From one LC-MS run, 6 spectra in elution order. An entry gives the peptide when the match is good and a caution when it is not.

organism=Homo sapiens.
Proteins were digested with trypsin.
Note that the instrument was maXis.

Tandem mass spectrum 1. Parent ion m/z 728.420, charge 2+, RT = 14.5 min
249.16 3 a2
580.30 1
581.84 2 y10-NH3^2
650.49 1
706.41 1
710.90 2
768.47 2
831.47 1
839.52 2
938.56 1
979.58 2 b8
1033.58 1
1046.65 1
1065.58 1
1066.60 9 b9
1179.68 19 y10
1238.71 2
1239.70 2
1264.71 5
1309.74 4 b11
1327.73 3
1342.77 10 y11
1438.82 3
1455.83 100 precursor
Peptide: LYLLLLSYSDKK (tentative)

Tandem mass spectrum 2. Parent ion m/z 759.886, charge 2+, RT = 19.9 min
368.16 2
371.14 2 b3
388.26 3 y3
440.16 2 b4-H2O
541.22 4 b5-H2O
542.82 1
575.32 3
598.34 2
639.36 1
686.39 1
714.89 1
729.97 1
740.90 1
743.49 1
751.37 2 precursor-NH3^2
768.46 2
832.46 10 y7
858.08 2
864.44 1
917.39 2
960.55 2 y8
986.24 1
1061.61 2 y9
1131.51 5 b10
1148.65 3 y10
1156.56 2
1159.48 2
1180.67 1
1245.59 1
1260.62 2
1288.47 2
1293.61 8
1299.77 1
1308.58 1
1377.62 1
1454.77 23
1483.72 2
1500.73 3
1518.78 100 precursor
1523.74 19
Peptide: C(cam)VQ(-nh3)STKPSLM(ox)IQK (doubtful)

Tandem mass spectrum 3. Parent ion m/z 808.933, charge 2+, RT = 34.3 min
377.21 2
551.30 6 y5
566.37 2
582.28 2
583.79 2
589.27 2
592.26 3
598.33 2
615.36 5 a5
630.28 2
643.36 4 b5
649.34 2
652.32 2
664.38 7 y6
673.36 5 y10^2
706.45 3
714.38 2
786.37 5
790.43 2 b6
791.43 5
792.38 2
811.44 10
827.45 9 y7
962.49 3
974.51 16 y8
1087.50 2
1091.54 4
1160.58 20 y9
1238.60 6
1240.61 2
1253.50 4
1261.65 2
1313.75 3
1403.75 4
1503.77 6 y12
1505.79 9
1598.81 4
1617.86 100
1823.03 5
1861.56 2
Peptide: ITGK(cam)WFYIASAFR (tentative); or (cam)-ITGKWFYIASAFR (doubtful)
Same sequence; the site is what is uncertain.

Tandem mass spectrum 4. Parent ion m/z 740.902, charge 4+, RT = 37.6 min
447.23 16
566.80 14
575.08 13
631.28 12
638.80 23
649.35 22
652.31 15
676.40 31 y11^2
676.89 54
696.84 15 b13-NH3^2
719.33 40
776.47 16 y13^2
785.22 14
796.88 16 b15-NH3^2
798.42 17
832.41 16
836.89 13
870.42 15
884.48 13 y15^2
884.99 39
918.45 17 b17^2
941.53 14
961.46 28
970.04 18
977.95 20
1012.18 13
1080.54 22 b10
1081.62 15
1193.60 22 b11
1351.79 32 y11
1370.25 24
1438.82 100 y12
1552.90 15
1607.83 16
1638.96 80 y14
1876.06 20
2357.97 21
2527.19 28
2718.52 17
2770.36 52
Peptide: LQELHLSSN(deam)GLESLSPEFLRPVPQLR (tentative); or LQ(deam)ELHLSSNGLESLSPEFLRPVPQLR (doubtful)
Same sequence; the site is what is uncertain.

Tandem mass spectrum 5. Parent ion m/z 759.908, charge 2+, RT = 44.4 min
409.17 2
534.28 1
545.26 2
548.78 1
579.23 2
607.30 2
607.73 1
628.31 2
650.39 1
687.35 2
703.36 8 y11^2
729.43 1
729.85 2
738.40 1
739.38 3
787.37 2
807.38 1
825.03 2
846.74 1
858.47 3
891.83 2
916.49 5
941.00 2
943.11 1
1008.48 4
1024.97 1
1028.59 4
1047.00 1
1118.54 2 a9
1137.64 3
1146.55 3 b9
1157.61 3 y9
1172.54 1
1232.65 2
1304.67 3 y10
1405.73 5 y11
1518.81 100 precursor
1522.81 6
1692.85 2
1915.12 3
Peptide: ITFELVYEELLK and a sodium ion in place of a proton (+21.982 Da), position not fixed by the fragments (tentative)

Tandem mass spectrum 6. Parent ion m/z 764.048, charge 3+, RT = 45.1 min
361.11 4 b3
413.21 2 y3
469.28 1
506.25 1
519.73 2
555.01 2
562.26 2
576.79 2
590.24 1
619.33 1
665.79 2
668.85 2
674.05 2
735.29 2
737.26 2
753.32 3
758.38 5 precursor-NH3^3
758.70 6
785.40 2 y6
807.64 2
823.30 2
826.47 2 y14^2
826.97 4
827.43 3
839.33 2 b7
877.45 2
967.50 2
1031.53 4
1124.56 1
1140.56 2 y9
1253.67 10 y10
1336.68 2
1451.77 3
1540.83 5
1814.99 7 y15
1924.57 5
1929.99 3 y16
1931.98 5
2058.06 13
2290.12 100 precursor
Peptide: C(cam)AEDYLSVVLNQLC(cam)VLHEK (fairly confident)
Source protein: Albumin (ALB, P02768)
Protein positions: 472-490
Cleavage: one end was not made by the enzyme